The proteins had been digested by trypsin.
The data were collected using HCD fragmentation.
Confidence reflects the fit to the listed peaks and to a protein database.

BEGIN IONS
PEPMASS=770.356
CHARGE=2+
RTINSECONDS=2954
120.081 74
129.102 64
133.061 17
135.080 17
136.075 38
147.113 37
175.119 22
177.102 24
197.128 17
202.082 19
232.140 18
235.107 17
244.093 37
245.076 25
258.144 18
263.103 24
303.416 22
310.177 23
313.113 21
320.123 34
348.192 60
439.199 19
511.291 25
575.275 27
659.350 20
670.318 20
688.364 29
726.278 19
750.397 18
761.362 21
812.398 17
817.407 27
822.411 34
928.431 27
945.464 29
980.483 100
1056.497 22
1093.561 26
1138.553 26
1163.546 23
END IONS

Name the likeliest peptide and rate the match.
FDGFQQELNANEK, probability 99%

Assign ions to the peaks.
147.113: y1 +K
575.275: y5
688.364: y6 +L
817.407: y7 +E
945.464: y8 +Q
263.103: b2 +FD
320.123: b3 +G
129.102: y1-H2O
258.144: y2-H2O
928.431: y8-NH3
1056.497: y9-NH3
235.107: a2
120.081: immonium F

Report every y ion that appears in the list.
y1, y5, y6, y7 and y8.